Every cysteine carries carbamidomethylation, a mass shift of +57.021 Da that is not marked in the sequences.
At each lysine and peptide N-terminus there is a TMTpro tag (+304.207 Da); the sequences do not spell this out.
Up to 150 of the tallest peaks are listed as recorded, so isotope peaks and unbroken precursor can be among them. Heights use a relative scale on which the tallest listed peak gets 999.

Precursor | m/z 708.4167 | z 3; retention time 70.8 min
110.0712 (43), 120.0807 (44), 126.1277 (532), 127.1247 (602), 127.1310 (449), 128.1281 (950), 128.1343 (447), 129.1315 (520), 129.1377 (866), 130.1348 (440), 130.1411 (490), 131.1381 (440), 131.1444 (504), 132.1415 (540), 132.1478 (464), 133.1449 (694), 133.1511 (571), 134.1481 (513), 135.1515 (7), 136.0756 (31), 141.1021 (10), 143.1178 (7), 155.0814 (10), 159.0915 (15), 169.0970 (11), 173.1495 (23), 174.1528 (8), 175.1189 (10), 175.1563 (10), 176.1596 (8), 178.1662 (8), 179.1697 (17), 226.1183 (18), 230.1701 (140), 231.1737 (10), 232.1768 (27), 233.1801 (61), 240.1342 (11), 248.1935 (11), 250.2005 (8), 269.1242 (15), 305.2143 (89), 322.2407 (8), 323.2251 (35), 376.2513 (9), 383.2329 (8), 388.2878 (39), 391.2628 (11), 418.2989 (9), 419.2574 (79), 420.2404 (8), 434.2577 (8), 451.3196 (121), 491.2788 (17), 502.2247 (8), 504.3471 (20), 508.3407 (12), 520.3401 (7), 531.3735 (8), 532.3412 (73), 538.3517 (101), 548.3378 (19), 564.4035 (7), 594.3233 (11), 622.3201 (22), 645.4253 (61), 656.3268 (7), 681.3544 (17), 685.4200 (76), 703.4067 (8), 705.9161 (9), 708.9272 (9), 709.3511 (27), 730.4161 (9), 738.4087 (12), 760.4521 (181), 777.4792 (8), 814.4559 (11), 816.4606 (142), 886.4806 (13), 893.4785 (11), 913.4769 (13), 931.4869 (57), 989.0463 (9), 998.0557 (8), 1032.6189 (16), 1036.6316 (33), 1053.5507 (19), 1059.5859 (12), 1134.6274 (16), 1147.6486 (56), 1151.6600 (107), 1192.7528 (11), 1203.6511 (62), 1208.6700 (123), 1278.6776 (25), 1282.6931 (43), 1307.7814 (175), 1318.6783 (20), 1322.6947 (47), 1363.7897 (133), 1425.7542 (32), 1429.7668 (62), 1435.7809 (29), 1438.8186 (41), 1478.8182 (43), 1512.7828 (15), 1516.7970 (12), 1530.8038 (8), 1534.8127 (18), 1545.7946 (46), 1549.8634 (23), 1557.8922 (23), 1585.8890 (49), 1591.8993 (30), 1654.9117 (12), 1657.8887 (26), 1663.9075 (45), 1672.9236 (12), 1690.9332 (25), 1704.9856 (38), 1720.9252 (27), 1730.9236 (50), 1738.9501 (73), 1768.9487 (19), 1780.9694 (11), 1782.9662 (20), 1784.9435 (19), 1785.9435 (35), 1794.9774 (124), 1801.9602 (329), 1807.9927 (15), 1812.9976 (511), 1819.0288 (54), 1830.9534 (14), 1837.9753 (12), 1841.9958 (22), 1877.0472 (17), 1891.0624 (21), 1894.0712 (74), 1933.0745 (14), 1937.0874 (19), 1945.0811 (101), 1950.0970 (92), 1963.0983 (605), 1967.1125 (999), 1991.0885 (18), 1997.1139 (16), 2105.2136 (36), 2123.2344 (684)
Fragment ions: 451.32 (y1), 538.35 (y2), 685.42 (y3), 816.46 (y4), 931.49 (y5), 1363.79 (y6), 1478.82 (y7), 1591.90 (y8), 1704.99 (y9), 419.26 (b1), 532.34 (b2), 645.43 (b3), 760.45 (b4), 1192.75 (b5), 1307.78 (b6), 1438.82 (b7), 1585.89 (b8), 1672.92 (b9), 520.34 (y2-H2O), 913.48 (y5-H2O), 1654.91 (b9-H2O), 391.26 (a1), 504.35 (a2), 1557.89 (a8), 2123.23 (precursor), 120.08 (immonium F), 305.21 (intact tag), 126.13 (reporter ion), 127.12 (reporter ion), 127.13 (reporter ion), 128.13 (reporter ion), 128.13 (reporter ion), 129.13 (reporter ion), 129.14 (reporter ion), 130.13 (reporter ion), 130.14 (reporter ion), 131.14 (reporter ion), 131.14 (reporter ion), 132.14 (reporter ion), 132.15 (reporter ion), 133.14 (reporter ion), 133.15 (reporter ion), 134.15 (reporter ion), 135.15 (reporter ion)
Top candidate: NLLDKDMFSK
Confidence: 99%
Could also be: none
Elemental formula: C77[13C]21H162N16[15N]6O26S
Calculated mass: 2122.2278 Da
Precursor mass error: +0.2 ppm
Observed mass: 2122.228 Da
Order not shown by the fragments: none

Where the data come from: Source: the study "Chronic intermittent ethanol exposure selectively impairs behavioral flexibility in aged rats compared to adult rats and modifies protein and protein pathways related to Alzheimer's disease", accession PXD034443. The sample derives from Rattus norvegicus. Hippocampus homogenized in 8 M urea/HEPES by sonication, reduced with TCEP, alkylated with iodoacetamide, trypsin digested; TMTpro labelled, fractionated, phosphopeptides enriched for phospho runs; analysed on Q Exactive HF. For digestion, trypsin was used. Analysis was carried out on Q Exactive HF.